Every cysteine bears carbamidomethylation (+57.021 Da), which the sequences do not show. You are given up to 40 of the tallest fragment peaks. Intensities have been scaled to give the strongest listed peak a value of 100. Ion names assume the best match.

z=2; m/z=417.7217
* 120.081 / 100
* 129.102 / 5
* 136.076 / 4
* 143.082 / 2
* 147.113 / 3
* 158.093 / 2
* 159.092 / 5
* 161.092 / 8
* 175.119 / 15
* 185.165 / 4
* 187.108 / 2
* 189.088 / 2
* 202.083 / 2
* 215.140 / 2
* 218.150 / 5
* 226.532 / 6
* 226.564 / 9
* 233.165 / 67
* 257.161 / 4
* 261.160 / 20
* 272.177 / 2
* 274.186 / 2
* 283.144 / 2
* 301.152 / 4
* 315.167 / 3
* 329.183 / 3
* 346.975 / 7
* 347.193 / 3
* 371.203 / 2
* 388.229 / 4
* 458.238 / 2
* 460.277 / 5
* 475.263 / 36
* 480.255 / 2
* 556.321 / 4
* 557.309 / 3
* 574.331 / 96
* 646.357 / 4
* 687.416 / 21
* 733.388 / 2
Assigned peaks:
y1-H2O 129.10
y1 147.11
W immonium 159.09
a2 161.09
b2 189.09
y2 218.15
y5-NH3(2+) 315.17
y3-H2O 329.18
y3 347.19
y4 460.28
y5 646.36
y6 733.39
Interpretation: TSWLEAK
Assignment confidence: fairly high
Modified residues: none; Precursor error: +0.6 ppm; Backbone bonds with an ion: 6 of 6; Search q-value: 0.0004
Further peaks fit a co-eluting peptide: FLVSNVR, charge 2, m/z 417.75; its peaks: y1 175.12, b2 261.16, y2 274.19, y3 388.23, y4 475.26, y5 574.33, y6 687.42

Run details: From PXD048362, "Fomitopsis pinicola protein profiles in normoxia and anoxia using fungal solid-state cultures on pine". The sample was prepared from Fomitopsis pinicola. Proteolytic enzyme: trypsin. The instrument was Orbitrap Exploris 480.